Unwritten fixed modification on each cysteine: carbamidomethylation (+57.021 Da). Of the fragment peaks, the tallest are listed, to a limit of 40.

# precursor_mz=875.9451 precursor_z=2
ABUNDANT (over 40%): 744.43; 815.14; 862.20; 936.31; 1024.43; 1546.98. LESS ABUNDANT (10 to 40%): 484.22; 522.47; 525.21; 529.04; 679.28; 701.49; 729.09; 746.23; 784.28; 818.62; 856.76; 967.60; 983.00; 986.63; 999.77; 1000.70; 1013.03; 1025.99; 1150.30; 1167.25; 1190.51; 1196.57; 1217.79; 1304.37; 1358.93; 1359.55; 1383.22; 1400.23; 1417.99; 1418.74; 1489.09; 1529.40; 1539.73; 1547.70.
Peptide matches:
* VYEYFLGQFASIEGK	99%
Modified residues: none; Cleavages seen: 6 of 14; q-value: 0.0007; From protein: site-specific DNA-methyltransferase (adenine-specific) (C8U37_10867, A0A2T5IL33); Protein positions: 154-168; Neutral mass: 1749.876 Da
Labelled peaks: y9 (936.31), b6 (815.14), b12 (1418.74), b13 (1547.70), y12 (1359.55), y11 (1196.57), y10++ (525.21)

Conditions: Biological source: Trichococcus patagoniensis. Sample conditions: strain: DSM 18806T; material: cells; treatment: growth at 30 °C; extract: French press lysate, in-gel tryptic digest; fraction: gel slice b. The digestion used trypsin. Setup: LTQ Orbitrap, CID. MS2 resolution: low (0.5 m/z tolerance).